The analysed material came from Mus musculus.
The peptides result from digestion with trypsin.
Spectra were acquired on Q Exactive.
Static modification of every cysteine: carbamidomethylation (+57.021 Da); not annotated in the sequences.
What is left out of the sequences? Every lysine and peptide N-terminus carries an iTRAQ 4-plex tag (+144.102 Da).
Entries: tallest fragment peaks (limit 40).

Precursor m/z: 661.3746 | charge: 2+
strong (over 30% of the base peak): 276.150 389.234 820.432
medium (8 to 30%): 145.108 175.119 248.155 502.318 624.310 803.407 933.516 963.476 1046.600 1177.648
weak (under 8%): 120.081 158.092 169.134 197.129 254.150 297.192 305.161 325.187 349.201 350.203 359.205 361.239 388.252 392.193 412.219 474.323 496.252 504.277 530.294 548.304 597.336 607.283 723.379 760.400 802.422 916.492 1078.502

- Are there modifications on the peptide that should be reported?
  The answer is no.

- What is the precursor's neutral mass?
  Evaluating 2 × (m/z − 1.00728) gives 1320.735 Da.

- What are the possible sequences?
  1. MILPVGASSFR, almost certain

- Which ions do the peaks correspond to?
  y1 +R = 175.119, y4 +SSF = 496.252, y6 +GA = 624.310, y7 +V = 723.379, y8 +P = 820.432, y9 +L = 933.516, y10 +I = 1046.600, b1 +M = 276.150, b2 +I = 389.234, b3 +L = 502.318, y1-NH3 = 158.092, y2-NH3 = 305.161, y3-NH3 = 392.193, y6-NH3 = 607.283, y8-H2O = 802.422, y8-NH3 = 803.407, y9-NH3 = 916.492, a1 = 248.155, a2 = 361.239, a3 = 474.323, int(PV-CO) = 169.134, int(PV) = 197.129, int(PVG) = 254.150, int(PVGA) = 325.187, int(PVGAS) = 412.219, F immonium = 120.081, tag ion = 145.108

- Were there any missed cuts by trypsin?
  There are none.

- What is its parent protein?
  Alpha-enolase (Eno1, P17182), residues 169 to 179 (other genes whose proteins hold it: 1).